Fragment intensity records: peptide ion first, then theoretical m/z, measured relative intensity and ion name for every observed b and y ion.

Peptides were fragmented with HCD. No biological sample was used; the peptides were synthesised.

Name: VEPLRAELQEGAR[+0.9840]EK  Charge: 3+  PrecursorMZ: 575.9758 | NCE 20
229.118[340] = b2+
409.704[10] = y7++
454.764[10] = b8++
518.793[20] = b9++
561.299[40] = y5+
583.314[20] = b10++
690.342[30] = y6+
749.405[999] = y13++
813.926[20] = y14++

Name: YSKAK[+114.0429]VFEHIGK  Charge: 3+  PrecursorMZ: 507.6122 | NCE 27
147.113[70] = y1+
204.134[160] = y2+
227.642[20] = y4++
251.103[90] = b2+
292.164[10] = y5++
317.218[90] = y3+
346.690[80] = b5++
365.698[90] = y6++
379.198[20] = b3+
396.224[80] = b6++
415.232[40] = y7++
450.235[40] = b4+
454.277[130] = y4+
469.758[40] = b7++
534.280[30] = b8++
536.301[50] = y8++
571.819[160] = y9++
583.320[200] = y5+
602.809[110] = b9++
635.867[380] = y10++
659.351[90] = b10++
679.383[999] = y11++
687.862[60] = b11++
692.373[70] = b5+
730.388[360] = y6+
791.441[50] = b6+
829.457[140] = y7+
1067.552[20] = b8+
1071.595[10] = y8+
1142.632[20] = y9+

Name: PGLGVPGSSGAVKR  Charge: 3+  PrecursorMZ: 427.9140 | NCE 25
155.081[160] = b2+
175.119[30] = y1+
237.163[10] = y4++
265.674[40] = y5++
268.166[70] = b3+
303.214[20] = y2+
309.190[90] = y6++
325.187[80] = b4+
352.706[50] = y7++
381.217[10] = y8++
402.282[40] = y3+
424.255[260] = b5+
429.743[999] = y9++
473.319[30] = y4+
479.277[40] = y10++
507.788[90] = y11++
530.341[120] = y5+
564.330[80] = y12++
578.330[50] = b7+
592.841[140] = y13++
617.373[100] = y6+
665.362[20] = b8+
704.405[50] = y7+
761.426[80] = y8+
858.479[210] = y9+

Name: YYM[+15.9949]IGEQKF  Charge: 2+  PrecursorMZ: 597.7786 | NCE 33
166.086[200] = y1+
294.181[569] = y2+
327.134[529] = b2+
422.240[260] = y3+
434.715[60] = y7++
474.169[929] = b3+
516.247[130] = y8++
551.282[70] = y4+
587.253[50] = b4+
608.304[999] = y5+
644.275[50] = b5+
721.388[879] = y6+
773.317[70] = b6+
868.423[999] = y7+
1031.487[260] = y8+

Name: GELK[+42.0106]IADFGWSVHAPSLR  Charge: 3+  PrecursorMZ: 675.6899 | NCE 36
175.119[210] = y1+
187.071[340] = b2+
272.166[20] = y5++
288.203[20] = y2+
300.155[390] = b3+
340.696[190] = y6++
375.235[70] = y3+
390.230[60] = y7++
433.746[80] = y8++
470.261[250] = b4+
472.288[879] = y4+
526.785[120] = y9++
543.325[769] = y5+
555.296[220] = y10++
583.345[20] = b5+
628.830[360] = y11++
680.384[999] = y6+
686.344[140] = y12++
721.862[350] = y13++
769.409[20] = b7+
778.404[150] = y14++
779.452[370] = y7+
863.457[50] = y15++
866.484[859] = y8+
1052.564[270] = y9+
1109.585[450] = y10+
1256.653[160] = y11+
1371.680[120] = y12+
1442.718[130] = y13+
1555.802[30] = y14+

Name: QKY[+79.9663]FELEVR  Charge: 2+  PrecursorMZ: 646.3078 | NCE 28
175.119[350] = y1+
257.161[40] = b2+
274.187[929] = y2+
403.230[410] = y3+
500.190[50] = b3+
516.314[490] = y4+
582.278[340] = y8++
645.357[400] = y5+
792.425[490] = y6+
1018.428[20] = b7+
1035.455[999] = y7+

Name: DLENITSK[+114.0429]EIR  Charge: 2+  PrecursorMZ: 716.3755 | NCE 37
175.119[190] = y1+
229.118[460] = b2+
288.203[270] = y2+
358.161[190] = b3+
417.246[90] = y3+
424.235[10] = y6++
472.204[100] = b4+
585.288[40] = b5+
659.383[100] = y4+
746.416[340] = y5+
847.463[999] = y6+
960.547[240] = y7+
1074.590[300] = y8+
1203.633[120] = y9+